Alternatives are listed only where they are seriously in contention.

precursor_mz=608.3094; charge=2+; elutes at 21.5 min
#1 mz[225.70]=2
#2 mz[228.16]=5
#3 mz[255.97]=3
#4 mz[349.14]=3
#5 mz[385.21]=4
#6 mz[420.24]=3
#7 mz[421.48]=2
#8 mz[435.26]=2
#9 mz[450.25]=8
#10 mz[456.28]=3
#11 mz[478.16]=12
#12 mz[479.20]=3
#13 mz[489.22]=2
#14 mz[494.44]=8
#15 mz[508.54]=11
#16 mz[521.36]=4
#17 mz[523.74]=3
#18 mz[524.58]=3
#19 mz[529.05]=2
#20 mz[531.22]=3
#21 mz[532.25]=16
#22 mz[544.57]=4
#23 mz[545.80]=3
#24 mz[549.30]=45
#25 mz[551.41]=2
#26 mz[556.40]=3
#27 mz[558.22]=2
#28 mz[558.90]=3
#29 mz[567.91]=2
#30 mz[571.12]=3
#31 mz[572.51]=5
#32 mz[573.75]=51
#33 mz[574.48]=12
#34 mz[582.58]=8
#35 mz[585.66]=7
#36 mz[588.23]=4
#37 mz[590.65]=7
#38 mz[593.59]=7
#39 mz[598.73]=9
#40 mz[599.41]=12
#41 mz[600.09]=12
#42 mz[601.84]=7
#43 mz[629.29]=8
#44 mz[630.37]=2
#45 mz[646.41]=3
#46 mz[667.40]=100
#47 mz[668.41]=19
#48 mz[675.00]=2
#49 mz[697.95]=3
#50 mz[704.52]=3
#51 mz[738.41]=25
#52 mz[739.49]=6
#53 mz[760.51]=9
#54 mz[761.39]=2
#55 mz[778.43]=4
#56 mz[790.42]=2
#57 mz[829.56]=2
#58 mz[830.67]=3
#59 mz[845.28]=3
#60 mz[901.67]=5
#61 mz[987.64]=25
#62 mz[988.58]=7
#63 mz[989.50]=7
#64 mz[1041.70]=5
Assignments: a(4) (450.25), y(4) (456.28), b(4) (478.16), b(4) M+1 (479.20), y(9)^2 (508.54), b(5)-H2O (531.22), b(5)-NH3 (532.25), b(5) (549.30), precursor-H2O^2 (599.41), precursor-NH3^2 (600.09), b(6)-NH3 (629.29), b(6)-NH3 M+1 (630.37), b(6) (646.41), y(6) (667.40), y(6) M+1 (668.41), y(7) (738.41), y(7) M+1 (739.49), b(7) (760.51), b(7) M+1 (761.39)
Best match: AENYAPNPALR
Posterior probability: 0.99
Competing matches: nothing close
Modified residues: none; Chemical formula: C53H82N16O17; Theoretical neutral mass: 1214.6044 Da; Precursor error: -0.1 ppm; Matched intensity: 54%; Neutral mass: 1214.604 Da; Order taken from the database: A1-E2, N3-Y4, P8-R11

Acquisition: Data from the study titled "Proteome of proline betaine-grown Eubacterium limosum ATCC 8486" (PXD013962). Source species: Eubacterium limosum. Sample details: strain: ATCC 8486; material: cells; medium: defined medium with 50 mM proline betaine; treatment: growth substrate proline betaine. Protease for the digest: trypsin. Measurements were performed with Orbitrap Fusion as the instrument. Fragment m/z values are accurate only to about 0.5.